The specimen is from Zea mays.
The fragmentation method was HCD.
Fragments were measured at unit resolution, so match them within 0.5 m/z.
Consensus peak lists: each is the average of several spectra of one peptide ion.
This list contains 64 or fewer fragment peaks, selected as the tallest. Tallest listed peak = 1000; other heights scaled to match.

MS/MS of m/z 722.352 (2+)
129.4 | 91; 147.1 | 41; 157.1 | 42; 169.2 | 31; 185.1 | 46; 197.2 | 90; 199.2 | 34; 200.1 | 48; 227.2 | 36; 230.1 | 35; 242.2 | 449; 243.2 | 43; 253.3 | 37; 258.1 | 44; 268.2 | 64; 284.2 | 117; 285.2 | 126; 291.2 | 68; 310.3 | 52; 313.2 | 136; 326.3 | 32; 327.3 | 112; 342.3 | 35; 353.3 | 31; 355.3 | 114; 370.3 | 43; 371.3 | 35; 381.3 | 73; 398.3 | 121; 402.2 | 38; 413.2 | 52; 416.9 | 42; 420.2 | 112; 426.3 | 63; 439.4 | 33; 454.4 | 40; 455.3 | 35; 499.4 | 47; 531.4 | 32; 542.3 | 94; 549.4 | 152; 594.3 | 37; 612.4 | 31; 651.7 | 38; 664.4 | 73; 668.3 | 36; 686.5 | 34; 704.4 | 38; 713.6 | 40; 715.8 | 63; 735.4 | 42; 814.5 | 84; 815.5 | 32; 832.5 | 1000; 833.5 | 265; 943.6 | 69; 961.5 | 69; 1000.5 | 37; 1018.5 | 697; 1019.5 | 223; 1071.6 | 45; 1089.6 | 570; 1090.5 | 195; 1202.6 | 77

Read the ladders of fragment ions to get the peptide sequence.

Precursor m/z 722.352, charge 2+, neutral mass 1442.689 Da.

Starting from water plus a proton (19.018), the y series reads from the C-terminus:
y1 147.1: +128.1 = K/Q
y3 291.2: +144.1 = maybe G + S; order not shown
y4 420.2: +129.0 = E
y5 549.4: +129.2 = E
y6 664.4: +115.0 = D
y7 735.4: +71.0 = A
y8 832.5: +97.1 = P
y9 961.5: +129.0 = E
y10 1018.5: +57.0 = G
y11 1089.6: +71.1 = A
y12 1202.6: +113.0 = L/I
From: last y ion; to: whole peptide (MH+); difference: 241.1 = maybe K/Q + L/I; order not shown

b ladder, read from the N-terminal end, beginning with a proton (1.007):
b(n) 242.2: +241.2 = maybe K/Q + L/I; order not shown
b(n) 355.3: +113.1 = L/I
b(n) 426.3: +71.0 = A
b(n) 612.4: +186.1 = maybe W, or A + D, or E + G, or S + V; order not shown

What the steps support is [241.2]LAGEPADEE[144.1](K/Q); they leave the rest open. Any L could be I.

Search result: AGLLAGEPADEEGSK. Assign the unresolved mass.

241.2: AGL, 241.143 by calculation
144.1: GS, 144.053 by calculation
Whole peptide: calculated 1442.689 Da, measured 1442.689.

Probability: 99%
Assignments:
y1	147.1
b3	242.2
y3	291.2
a4	327.3
b4	355.3
a5	398.3
y4-H2O	402.2
y8²⁺	416.9
y4	420.2
b5	426.3
y5-H2O	531.4
y5	549.4
b7-H2O	594.3
b7	612.4
y6	664.4
precursor-H2O²⁺	713.6
y7	735.4
y8-H2O	814.5
y8	832.5
y8 iso1	833.5
y9-H2O	943.6
y9	961.5
y10-H2O	1000.5
y10	1018.5
y10 iso1	1019.5
y11-H2O	1071.6
y11	1089.6
y11 iso1	1090.5
y12	1202.6